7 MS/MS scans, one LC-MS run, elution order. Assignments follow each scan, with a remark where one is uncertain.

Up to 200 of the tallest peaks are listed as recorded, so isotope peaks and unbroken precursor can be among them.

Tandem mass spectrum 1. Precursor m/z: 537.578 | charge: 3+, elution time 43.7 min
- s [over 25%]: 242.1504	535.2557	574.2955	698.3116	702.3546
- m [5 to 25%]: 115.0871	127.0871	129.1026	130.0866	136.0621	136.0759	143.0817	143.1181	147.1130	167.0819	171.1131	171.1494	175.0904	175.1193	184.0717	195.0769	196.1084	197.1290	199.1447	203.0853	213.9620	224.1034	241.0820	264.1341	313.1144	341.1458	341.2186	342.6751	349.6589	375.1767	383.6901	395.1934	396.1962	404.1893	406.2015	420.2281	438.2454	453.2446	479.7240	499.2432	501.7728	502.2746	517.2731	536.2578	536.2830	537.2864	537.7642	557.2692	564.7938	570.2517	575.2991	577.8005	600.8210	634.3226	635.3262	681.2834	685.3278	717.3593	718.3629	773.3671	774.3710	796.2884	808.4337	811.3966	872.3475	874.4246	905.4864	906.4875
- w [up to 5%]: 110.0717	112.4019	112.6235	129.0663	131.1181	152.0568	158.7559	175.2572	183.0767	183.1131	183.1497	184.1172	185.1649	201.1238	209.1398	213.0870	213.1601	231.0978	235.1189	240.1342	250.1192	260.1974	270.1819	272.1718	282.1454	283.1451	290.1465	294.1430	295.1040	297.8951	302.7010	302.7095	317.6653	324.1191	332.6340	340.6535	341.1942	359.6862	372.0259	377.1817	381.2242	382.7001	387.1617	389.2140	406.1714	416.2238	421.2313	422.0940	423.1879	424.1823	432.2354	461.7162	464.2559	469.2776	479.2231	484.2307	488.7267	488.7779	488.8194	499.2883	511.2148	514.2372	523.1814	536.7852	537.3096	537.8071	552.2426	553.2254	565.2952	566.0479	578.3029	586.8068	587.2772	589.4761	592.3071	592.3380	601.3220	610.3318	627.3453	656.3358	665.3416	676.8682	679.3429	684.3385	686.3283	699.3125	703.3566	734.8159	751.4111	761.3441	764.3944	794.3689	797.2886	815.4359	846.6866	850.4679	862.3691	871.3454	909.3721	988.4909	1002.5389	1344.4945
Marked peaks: {"175.1193": "y1+", "184.0717": "b2-H3PO4+", "290.1465": "y2+", "313.1144": "b3-H3PO4+", "342.6751": "y6-H2O++", "349.6589": "b6-H3PO4++", "387.1617": "y3-NH3+", "404.1893": "y3+", "406.2015": "b7-H3PO4++", "499.2883": "internal-KEQL", "517.2731": "y4+", "557.2692": "y5-NH3+", "570.2517": "b5-H3PO4+", "574.2955": "y5+", "575.2991": "y5+ M+1", "592.3071": "y10-NH3++", "600.8210": "y10++", "601.3220": "y10++ M+1", "656.3358": "y11-H2O++", "665.3416": "y11++", "684.3385": "y6-H2O+", "685.3278": "y6-NH3+", "686.3283": "y6-NH3+ M+1", "698.3116": "b6-H3PO4+", "699.3125": "b6-H3PO4+ M+1", "702.3546": "y6+", "703.3566": "y6+ M+1", "796.2884": "b6+", "797.2886": "b6+ M+1", "811.3966": "b7-H3PO4+", "815.4359": "y7+", "909.3721": "b7+"}
Top hit: S(ph)NEKEQLQGLNDR, 0.99
Formula: C61H104N21O28P
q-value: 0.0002
Species: Homo sapiens
Stretches of unproven order: S1-N2, K4-Q6

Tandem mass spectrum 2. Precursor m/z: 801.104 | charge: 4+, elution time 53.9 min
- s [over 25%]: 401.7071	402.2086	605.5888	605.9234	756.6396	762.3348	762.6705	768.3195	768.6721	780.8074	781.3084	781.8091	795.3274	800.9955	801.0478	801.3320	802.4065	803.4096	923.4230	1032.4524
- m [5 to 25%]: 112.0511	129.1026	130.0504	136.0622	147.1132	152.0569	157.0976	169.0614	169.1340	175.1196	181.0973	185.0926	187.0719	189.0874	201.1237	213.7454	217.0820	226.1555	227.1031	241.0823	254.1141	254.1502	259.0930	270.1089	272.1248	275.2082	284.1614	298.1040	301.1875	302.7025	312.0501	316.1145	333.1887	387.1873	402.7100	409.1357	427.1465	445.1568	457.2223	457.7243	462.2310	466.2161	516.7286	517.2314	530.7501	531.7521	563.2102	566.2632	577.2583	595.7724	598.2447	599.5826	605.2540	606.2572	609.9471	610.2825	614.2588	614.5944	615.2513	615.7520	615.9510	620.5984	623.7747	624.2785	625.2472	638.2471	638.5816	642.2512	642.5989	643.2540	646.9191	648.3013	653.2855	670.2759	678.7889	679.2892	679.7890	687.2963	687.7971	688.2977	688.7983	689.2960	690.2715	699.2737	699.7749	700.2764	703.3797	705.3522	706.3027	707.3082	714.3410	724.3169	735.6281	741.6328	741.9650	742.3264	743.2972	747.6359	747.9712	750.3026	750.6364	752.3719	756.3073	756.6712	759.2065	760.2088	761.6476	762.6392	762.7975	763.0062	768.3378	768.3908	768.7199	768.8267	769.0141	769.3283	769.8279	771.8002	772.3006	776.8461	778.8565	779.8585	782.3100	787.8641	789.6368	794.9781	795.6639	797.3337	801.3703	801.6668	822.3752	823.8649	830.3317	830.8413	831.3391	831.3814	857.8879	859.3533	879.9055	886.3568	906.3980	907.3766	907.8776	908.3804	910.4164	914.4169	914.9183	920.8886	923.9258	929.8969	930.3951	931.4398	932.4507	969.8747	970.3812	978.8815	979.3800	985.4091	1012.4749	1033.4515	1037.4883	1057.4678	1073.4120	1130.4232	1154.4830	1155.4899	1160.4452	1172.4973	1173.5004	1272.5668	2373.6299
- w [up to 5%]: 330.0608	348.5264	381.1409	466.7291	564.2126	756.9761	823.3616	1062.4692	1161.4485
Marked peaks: {"129.1026": "y1-H2O+", "147.1132": "y1+", "157.0976": "a2+", "185.0926": "b2+", "254.1141": "b3-H2O+", "272.1248": "b3+", "284.1614": "y3-NH3+", "301.1875": "y3+", "615.9510": "b19+++", "642.2512": "y6+", "648.3013": "b20+++", "670.2759": "y13-NH3++", "678.7889": "y13++", "679.2892": "y13++ M+1", "679.7890": "y13++ M+2", "743.2972": "y7+", "823.3616": "b17++", "823.8649": "b17++ M+1", "830.3317": "y8+", "831.3391": "y8+ M+1", "879.9055": "b18++", "914.4169": "b19-H2O++", "914.9183": "b19-H2O++ M+1", "923.4230": "b19++", "923.9258": "b19++ M+1", "1012.4749": "b21-H2O++", "1062.4692": "y11-H3PO4+", "1073.4120": "y10+", "1160.4452": "y11+", "1161.4485": "y11+ M+1", "1272.5668": "y25-H2O++"}
Top hit: SPSPSSPAAVNHHSSSDISPVSNESTSSS(ph)PGK, 0.45 or SPSPSSPAAVNHHSSSDISPVSNESTS(ph)SSPGK, 0.15 or SPSPSSPAAVNHHSSSDISPVSNESTSS(ph)SPGK, 0.15 or SPSPSSPAAVNHHSSSDISPVSNEST(ph)SSSPGK, 0.10
These differ only in where the modification sits.
Species: Homo sapiens

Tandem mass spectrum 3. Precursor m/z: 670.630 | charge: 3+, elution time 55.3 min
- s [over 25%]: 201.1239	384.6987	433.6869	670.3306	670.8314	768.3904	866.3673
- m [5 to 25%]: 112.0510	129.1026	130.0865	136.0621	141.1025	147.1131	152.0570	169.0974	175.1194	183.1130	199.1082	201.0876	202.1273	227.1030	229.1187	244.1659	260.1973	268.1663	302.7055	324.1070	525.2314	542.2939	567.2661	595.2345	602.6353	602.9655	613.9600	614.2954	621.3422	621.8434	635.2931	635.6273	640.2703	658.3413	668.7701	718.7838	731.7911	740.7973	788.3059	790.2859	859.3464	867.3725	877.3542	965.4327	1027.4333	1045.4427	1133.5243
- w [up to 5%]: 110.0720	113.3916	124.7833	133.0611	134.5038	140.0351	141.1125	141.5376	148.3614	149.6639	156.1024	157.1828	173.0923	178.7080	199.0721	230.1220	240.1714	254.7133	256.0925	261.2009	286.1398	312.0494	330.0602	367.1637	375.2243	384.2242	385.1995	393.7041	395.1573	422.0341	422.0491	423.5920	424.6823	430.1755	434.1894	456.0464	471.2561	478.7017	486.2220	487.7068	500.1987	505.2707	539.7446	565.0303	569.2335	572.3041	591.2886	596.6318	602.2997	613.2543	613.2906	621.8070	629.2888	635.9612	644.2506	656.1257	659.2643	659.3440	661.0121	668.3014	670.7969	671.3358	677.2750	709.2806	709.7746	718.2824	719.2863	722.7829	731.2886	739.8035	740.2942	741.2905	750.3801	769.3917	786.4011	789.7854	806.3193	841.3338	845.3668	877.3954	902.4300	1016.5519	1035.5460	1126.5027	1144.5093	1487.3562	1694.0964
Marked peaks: {"129.1026": "y1-H2O+", "130.0865": "y1-NH3+", "147.1131": "y1+", "173.0923": "a2+", "201.0876": "b2+", "244.1659": "y2+", "268.1663": "internal-PAV", "384.2242": "y4-H3PO4+", "384.6987": "y8-H3PO4++", "385.1995": "y8-H3PO4++ M+1", "424.6823": "y8-H2O++", "433.6869": "y8++", "434.1894": "y8++ M+1", "471.2561": "y5-H3PO4+", "500.1987": "b5-H2O+", "542.2939": "y6-H3PO4+", "567.2661": "y11++", "569.2335": "y5+", "640.2703": "y6+", "644.2506": "b7-H2O+", "768.3904": "y8-H3PO4+", "769.3917": "y8-H3PO4+ M+1", "788.3059": "b9-H2O+", "806.3193": "b9+", "859.3464": "b10-H2O+", "866.3673": "y8+", "867.3725": "y8+ M+1", "877.3542": "b10+", "965.4327": "y9+", "1027.4333": "b12-H2O+", "1035.5460": "y11-H3PO4+", "1045.4427": "b12+", "1126.5027": "b13-H2O+", "1133.5243": "y11+", "1144.5093": "b13+"}
Top hit: AETSEGSGSAPAVPEASAS(ph)PK, 0.85 or AETSEGSGSAPAVPEAS(ph)ASPK, 0.10
These differ only in where the modification sits.
Formula: C79H129N22O37P
Species: Homo sapiens
Stretches of unproven order: A1-E2, T3-S9, P11-A12, P14-E15, S17-S19

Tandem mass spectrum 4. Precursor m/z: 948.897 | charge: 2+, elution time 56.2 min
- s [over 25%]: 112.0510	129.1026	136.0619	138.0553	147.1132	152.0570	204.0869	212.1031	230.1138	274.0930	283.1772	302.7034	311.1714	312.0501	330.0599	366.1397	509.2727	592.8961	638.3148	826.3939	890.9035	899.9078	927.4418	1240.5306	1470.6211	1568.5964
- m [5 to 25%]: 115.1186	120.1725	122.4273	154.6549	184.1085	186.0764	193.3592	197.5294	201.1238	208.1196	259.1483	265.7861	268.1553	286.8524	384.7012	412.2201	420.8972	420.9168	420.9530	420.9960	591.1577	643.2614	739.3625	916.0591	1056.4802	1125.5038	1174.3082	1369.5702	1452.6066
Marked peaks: {"129.1026": "y1-H2O+", "147.1132": "y1+", "212.1031": "b3-H2O+", "230.1138": "b3+", "311.1714": "b4-H2O+", "412.2201": "b5-H2O+", "509.2727": "y4+", "638.3148": "y5+", "739.3625": "y6+", "826.3939": "y7+", "899.9078": "p-H3PO4++", "927.4418": "y8+", "1056.4802": "y9+", "1125.5038": "y10-H3PO4+", "1240.5306": "y11-H3PO4+", "1369.5702": "y12-H3PO4+", "1470.6211": "y13-H3PO4+", "1568.5964": "y13+"}
Top hit: GATVTEDS(ph)ETSTESFQK, 0.99
Formula: C74H118N19O37P
Species: Homo sapiens
Stretches of unproven order: G1-T3, T5-S8, S14-Q16

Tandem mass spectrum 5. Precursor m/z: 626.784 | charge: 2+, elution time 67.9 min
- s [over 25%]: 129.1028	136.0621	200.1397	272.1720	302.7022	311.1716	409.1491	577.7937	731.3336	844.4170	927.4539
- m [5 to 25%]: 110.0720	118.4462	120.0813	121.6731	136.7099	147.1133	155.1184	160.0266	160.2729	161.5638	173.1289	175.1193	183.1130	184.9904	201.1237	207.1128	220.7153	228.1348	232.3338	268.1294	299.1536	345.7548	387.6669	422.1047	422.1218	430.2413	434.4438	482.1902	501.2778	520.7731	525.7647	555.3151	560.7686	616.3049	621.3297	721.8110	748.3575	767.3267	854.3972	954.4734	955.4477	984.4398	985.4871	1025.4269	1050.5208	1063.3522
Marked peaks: {"175.1193": "y1+", "200.1397": "a2+", "228.1348": "b2+", "272.1720": "y2+", "311.1716": "b3-H3PO4+", "409.1491": "b3+", "430.2413": "y4+", "501.2778": "y5+", "520.7731": "y10-H3PO4++", "577.7937": "p-H3PO4++", "616.3049": "y6+", "731.3336": "y7+", "844.4170": "y8+", "927.4539": "y9-H3PO4+", "1025.4269": "y9+"}
Top hit: NIT(ph)LDDASAPR, 0.99
Formula: C48H82N15O22P
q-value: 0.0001
Species: Homo sapiens
Stretches of unproven order: N1-I2, S8-A9

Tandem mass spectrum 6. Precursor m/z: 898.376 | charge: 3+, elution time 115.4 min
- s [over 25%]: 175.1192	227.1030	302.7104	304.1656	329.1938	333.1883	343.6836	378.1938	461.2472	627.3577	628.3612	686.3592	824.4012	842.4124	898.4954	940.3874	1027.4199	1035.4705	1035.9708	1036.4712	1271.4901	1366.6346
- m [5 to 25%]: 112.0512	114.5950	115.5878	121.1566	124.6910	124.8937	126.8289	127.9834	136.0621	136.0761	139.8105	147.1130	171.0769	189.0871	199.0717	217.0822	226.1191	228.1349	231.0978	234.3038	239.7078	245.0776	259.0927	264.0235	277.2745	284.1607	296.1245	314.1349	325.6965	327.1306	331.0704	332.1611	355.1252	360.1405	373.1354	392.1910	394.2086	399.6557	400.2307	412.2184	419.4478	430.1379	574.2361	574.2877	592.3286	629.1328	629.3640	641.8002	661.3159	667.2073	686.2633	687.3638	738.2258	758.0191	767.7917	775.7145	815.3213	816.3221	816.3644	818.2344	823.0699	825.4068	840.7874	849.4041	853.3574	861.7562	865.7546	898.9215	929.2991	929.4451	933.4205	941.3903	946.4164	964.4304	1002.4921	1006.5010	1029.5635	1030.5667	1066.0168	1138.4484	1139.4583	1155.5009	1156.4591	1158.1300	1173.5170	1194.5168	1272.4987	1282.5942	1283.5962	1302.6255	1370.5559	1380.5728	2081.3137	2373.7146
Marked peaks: {"175.1192": "y1+", "189.0871": "a2+", "199.0717": "b2-H2O+", "217.0822": "b2+", "296.1245": "internal-SPE-H2O", "314.1349": "internal-SPE", "333.1883": "y3+", "343.6836": "y6++", "360.1405": "internal-TEE", "373.1354": "b4-H2O+", "378.1938": "y7-H3PO4++", "461.2472": "y4+", "574.2877": "internal-PESFI", "686.2633": "b7-H2O+", "686.3592": "y6+", "687.3638": "y6+ M+1", "816.3644": "y15-H3PO4++", "842.4124": "y8-H3PO4+", "853.3574": "y7+", "929.4451": "y9-H3PO4+", "940.3874": "y8+", "941.3903": "y8+ M+1", "946.4164": "b9-H2O+", "964.4304": "b9+", "1027.4199": "y9+", "1138.4484": "y10-H2O+", "1139.4583": "y10-H2O+ M+1", "1156.4591": "y10+", "1173.5170": "y11-H3PO4+", "1194.5168": "b11+", "1271.4901": "y11+", "1272.4987": "y11+ M+1", "1370.5559": "y12+"}
Top hit: ESSSPESFITEEVDESSS(ph)PQQGTR, 0.99
Formula: C106H166N29O51P
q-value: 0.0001
Species: Homo sapiens
Stretches of unproven order: E1-S2, S3-I9, T10-E11, P19-Q20, G22-T23

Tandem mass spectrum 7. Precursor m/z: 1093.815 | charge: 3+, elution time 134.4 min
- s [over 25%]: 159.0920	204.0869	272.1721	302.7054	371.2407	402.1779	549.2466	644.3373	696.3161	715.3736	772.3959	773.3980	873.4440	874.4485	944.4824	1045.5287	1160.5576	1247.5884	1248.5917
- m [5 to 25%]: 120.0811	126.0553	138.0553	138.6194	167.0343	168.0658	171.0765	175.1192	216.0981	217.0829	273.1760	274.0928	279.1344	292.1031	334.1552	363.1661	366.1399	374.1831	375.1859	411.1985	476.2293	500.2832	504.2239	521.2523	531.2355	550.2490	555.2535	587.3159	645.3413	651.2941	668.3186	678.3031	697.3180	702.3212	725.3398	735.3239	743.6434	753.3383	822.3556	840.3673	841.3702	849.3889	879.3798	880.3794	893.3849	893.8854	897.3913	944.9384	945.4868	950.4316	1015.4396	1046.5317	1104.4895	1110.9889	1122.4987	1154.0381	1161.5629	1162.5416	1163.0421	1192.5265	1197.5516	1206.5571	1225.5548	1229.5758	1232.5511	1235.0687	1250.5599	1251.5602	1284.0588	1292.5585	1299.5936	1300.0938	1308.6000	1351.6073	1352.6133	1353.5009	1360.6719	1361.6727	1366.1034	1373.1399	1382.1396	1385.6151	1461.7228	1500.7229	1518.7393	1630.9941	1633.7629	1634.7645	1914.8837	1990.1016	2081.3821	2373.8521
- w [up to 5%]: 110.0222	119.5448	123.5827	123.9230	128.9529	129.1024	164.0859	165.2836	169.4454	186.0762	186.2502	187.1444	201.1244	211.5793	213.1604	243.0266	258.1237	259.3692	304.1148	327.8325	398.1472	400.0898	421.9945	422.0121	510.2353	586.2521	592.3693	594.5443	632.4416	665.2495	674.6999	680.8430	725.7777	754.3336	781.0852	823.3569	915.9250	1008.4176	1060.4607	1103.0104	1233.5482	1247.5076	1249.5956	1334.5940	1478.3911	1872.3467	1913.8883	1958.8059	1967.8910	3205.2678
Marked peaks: {"120.0811": "imm F", "159.0920": "imm W", "175.1192": "y1+", "201.1244": "internal-LS", "216.0981": "b3+", "217.0829": "internal-DT", "258.1237": "internal-AW", "272.1721": "y2+", "273.1760": "y2+ M+1", "304.1148": "internal-SDT", "334.1552": "internal-WF", "371.2407": "y3+", "374.1831": "a4+", "375.1859": "a4+ M+1", "402.1779": "b4+", "411.1985": "internal-GPQQ", "500.2832": "y4+", "521.2523": "a5+", "531.2355": "b5-H2O+", "549.2466": "b5+", "550.2490": "b5+ M+1", "587.3159": "y5+", "644.3373": "y6+", "645.3413": "y6+ M+1", "668.3186": "a6+", "678.3031": "b6-H2O+", "680.8430": "y14++", "696.3161": "b6+", "697.3180": "b6+ M+1", "715.3736": "y7+", "725.3398": "a7+", "735.3239": "b7-H2O+", "753.3383": "b7+", "772.3959": "y8+", "773.3980": "y8+ M+1", "822.3556": "b8-H2O+", "823.3569": "b8-H2O+ M+1", "840.3673": "b8+", "841.3702": "b8+ M+1", "873.4440": "y9+", "874.4485": "y9+ M+1", "879.3798": "b9-H2O+", "880.3794": "b9-H2O+ M+1", "897.3913": "b9+", "915.9250": "y19-H3PO4++", "944.4824": "y10+", "945.4868": "y10+ M+1", "1015.4396": "y20++", "1045.5287": "y11+", "1046.5317": "y11+ M+1", "1104.4895": "b11-H2O+", "1122.4987": "b11+", "1160.5576": "y12+", "1161.5629": "y12+ M+1", "1229.5758": "y13-H2O+", "1232.5511": "b12-H2O+", "1233.5482": "b12-H2O+ M+1", "1247.5884": "y13+", "1248.5917": "y13+ M+1", "1249.5956": "y13+ M+2", "1250.5599": "b12+", "1251.5602": "b12+ M+1", "1284.0588": "y26-NH3++", "1292.5585": "y26++", "1334.5940": "b13-NH3+", "1351.6073": "b13+", "1352.6133": "b13+ M+1", "1360.6719": "y14+", "1361.6727": "y14+ M+1", "1366.1034": "y27++", "1461.7228": "y15+", "1500.7229": "y16-H2O+", "1518.7393": "y16+", "1633.7629": "y17+", "1634.7645": "y17+ M+1"}
Top hit: SGAWFFGSGPQQTS(ph)QDGTLSDTATGAGSEVPR, 0.95
Formula: C136H204N39O54P
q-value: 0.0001
Species: Homo sapiens
Stretches of unproven order: S1-A3, P10-Q11, S14-Q15

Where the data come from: Sampled organism(s): Homo sapiens. Sample conditions: material: brain tissue, hippocampal formation; clinical group: Alzheimer's disease (Braak stage III-IV); extract: Fe(III)-IMAC phosphopeptide enrichment. Proteins were digested with trypsin. The mass spectrometer used was Q Exactive HF, with HCD as the fragmentation method.